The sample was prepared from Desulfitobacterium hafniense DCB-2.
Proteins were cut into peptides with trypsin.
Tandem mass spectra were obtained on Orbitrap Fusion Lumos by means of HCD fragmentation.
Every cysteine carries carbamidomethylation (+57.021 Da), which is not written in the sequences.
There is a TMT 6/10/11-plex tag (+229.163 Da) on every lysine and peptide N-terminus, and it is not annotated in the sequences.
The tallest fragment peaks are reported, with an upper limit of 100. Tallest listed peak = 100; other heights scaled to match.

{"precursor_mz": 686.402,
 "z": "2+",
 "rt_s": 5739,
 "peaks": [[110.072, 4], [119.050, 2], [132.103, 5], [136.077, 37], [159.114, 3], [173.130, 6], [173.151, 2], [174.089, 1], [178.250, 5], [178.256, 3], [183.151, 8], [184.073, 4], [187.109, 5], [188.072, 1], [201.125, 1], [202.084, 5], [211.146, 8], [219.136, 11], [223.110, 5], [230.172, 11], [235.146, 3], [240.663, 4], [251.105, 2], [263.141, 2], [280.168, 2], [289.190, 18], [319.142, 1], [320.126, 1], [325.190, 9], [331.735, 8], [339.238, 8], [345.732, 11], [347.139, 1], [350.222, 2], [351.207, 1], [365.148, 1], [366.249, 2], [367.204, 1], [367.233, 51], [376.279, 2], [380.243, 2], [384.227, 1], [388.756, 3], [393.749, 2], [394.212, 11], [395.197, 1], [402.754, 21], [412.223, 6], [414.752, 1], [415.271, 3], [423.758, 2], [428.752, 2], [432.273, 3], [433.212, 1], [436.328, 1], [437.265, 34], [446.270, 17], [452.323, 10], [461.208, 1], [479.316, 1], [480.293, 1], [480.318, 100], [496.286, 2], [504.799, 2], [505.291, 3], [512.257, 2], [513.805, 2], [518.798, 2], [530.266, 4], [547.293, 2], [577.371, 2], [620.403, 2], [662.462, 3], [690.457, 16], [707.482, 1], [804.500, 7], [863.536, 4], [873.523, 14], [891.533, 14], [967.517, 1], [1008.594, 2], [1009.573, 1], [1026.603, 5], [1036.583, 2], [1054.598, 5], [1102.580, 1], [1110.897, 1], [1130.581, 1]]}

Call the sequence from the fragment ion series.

The neutral mass of the precursor (m/z 686.402, 2+) is 1370.789 Da.

With a proton (1.007) as the starting point, the b ladder from the N-terminus reads:
b1 367.233: +366.226 = H with the terminal +229.16
b2 480.318: +113.085 = L/I
b3 577.371: +97.053 = P
b4 690.457: +113.086 = L/I
b5 804.500: +114.043 = N
b6 891.533: +87.033 = S
b7 1054.598: +163.065 = Y
Spacing between the final b ion and MH+ minus water: 299.19 = an unassigned stretch

Partial sequence: HLPLNSY[299.19]. Each L may be isoleucine.

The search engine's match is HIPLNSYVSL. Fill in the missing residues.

Gap 299.19 -> VSL (299.185)
Calculated mass 1370.776 Da; observed 1370.789 Da.

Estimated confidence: almost certain, 99%
Peak annotations: imm(H) (110.07) | y1 (132.10) | imm(Y) (136.08) | int VS-CO (159.11) | int NS-CO (174.09) | int IP-CO (183.15) | int NS-H2O (184.07) | int VS (187.11) | y2-H2O (201.13) | int NS (202.08) | int IP (211.15) | y2 (219.14) | int SY-CO (223.11) | cleaved tag (230.17) | int YV-CO (235.15) | int SY (251.11) | int YV (263.14) | int PLN (325.19) | a1 (339.24) | int NSY-H2O (347.14) | int NSY (365.15) | b1 (367.23) | b5-H2O++ (393.75) | b5++ (402.75) | int PLNS (412.22) | b6-H2O++ (437.27) | b6++ (446.27) | a2 (452.32) | b2 (480.32) | b7-H2O++ (518.80) | b3 (577.37) | a4 (662.46) | b4 (690.46) | b5 (804.50) | a6 (863.54) | b6-H2O (873.52) | b6 (891.53) | a7 (1026.60) | b7-H2O (1036.58) | b7 (1054.60)